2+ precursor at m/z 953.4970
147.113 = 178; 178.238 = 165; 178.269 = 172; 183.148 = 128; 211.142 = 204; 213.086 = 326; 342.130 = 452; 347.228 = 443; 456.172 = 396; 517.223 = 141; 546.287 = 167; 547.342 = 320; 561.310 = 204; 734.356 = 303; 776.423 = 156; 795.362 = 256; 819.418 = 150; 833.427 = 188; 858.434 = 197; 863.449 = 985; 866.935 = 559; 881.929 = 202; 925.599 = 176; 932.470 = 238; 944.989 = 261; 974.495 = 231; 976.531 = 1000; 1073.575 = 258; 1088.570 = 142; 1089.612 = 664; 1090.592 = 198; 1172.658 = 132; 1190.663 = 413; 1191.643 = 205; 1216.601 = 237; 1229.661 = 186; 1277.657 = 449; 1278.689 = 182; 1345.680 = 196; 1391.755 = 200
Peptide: PLVGGHEGAGVVVGMGENVK
Certainty: high, 90%
Modified residues: none
Calculated mass: 1904.9778 Da
Intensity explained: 26%
Cleavages seen: 9 of 19
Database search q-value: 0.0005
Termini: one end was not made by the enzyme
Order not shown by the fragments: P1-L2, V3-H6, E7-A9, G10-V11, G16-V19
Labelled peaks: 147.113 [y(1)] | 183.148 [a(2)] | 211.142 [b(2)] | 546.287 [y(5)] | 561.310 [b(6)] | 734.356 [y(7)] | 833.427 [y(8)] | 932.470 [y(9)] | 944.989 [precursor-NH3²⁺] | 974.495 [b(11)] | 1073.575 [b(12)] | 1088.570 [y(11)] | 1172.658 [b(13)] | 1229.661 [b(14)] | 1345.680 [y(14)]

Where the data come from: The sample: organism: Saccharomyces cerevisiae. The peptides result from digestion with trypsin. Ions fragmented via HCD.